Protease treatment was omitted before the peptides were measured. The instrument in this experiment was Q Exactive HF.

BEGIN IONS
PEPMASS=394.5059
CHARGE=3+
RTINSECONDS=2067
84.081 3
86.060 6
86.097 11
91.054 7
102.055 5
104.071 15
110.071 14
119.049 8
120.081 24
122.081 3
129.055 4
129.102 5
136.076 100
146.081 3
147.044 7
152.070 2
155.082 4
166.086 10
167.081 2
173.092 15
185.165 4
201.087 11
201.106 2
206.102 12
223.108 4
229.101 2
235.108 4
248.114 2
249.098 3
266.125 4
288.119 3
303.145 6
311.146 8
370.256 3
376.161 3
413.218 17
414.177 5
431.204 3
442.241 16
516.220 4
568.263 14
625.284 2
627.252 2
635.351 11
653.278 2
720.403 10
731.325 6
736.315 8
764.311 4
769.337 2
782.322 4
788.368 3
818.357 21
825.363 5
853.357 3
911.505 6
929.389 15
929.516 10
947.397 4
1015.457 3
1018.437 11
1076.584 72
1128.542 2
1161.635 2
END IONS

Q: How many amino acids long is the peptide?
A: The peptide has 9 residues.

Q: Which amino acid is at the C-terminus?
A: Phenylalanine [F].

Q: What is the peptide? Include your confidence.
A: YAESYHQHF, probability 0.99

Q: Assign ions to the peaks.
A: immonium E = 102.055, immonium H = 110.071, immonium F = 120.081, immonium Y = 136.076, y1 = 166.086, int. AE-CO = 173.092, int. AE = 201.087, b2 = 235.108, int. HQ = 266.125, int. AES = 288.119, y2 = 303.145, y3-NH3 = 414.177, y3 = 431.204, int. SYHQ = 516.220, y4 = 568.263, y5 = 731.325, y6 = 818.357, y7-H2O = 929.389, y7 = 947.397, y8 = 1018.437

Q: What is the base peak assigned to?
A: The ion immonium Y accounts for m/z 136.076: the immonium ion of tyrosine.

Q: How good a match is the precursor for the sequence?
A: The m/z should be 394.5052 in theory, so the error is +1.8 ppm.